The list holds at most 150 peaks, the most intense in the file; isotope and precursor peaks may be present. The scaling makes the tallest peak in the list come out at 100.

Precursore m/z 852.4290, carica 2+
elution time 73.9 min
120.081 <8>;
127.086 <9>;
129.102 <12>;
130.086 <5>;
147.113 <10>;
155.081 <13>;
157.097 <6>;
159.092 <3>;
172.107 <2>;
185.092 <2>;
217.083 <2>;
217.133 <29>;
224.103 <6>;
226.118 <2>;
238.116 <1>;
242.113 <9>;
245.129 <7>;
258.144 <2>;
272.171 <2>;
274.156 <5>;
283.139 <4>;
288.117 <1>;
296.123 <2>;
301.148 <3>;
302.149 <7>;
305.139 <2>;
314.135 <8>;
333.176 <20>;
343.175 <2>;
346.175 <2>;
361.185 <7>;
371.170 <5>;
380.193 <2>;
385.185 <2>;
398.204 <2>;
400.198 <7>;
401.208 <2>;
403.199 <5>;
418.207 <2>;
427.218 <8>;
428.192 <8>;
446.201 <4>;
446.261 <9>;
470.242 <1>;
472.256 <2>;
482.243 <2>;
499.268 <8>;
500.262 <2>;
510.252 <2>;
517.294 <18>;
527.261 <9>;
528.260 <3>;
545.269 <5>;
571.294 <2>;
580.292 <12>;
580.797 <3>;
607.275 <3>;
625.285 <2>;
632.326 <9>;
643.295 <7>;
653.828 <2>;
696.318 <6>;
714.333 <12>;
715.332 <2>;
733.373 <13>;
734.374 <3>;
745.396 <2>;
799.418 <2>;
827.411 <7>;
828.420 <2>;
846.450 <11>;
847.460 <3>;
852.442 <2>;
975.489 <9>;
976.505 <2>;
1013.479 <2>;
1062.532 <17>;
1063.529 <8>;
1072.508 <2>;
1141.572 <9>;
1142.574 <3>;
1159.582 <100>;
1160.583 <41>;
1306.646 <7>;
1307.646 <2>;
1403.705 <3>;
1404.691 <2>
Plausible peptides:
1) VGSGPFPTELTDAVGEK, good, 90%
Formula: C75H118N18O27
Calculated mass: 1702.8414 Da
Intensity explained: 63%
Stretches of unproven order: V1-G2, S3-G4, T8-V14, G15-E16
Annotated peaks:
1159.582 → y11
1160.583 → y11 iso1
217.133 → internal PF-28
333.176 → y3
1062.532 → y10
155.081 → internal GP
580.292 → y11^2
129.102 → a2
147.113 → y1
1141.572 → y11-18
242.113 → internal SGP
527.261 → b6-18
127.086 → internal GP-28
120.081 → Imm-F
1063.529 → y10 iso1
245.129 → internal PF
1306.646 → y12
302.149 → internal GPF
157.097 → b2
224.103 → internal SGP-18
130.086 → y1-17
545.269 → b6
283.139 → b4-18
1142.574 → y11-18 iso1
1403.705 → y13
580.797 → y11^2 iso1
301.148 → b4
653.828 → y12^2
1307.646 → y12 iso1
226.118 → b3-18
571.294 → y11-18^2
258.144 → y2-18
217.083 → internal TD
346.175 → internal FPT
380.193 → b5-18
398.204 → b5
288.117 → internal TDA

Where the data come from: Material from Hyphomicrobium sp. MC8b was analysed. Differential label-free shotgun proteomics of the unsequenced dichloromethane-degrading bacterium Hyphomicrobium sp. MC8b grown with dichloromethane or methanol as sole carbon source (five biological replicates each in the study), searched against a pan-proteome database of 13 Hyphomicrobium genomes. The aim was to identify proteins needed for dichloromethane degradation, notably the DcmA dehalogenase. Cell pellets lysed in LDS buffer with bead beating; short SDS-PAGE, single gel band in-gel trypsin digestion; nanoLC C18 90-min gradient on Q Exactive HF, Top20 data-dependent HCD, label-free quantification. Sample conditions: strain: MC8b; material: cells; medium: mineral minimal medium; time: exponential phase; genome: PRJEB40967. Proteolysis was carried out with trypsin. Run on Q Exactive HF.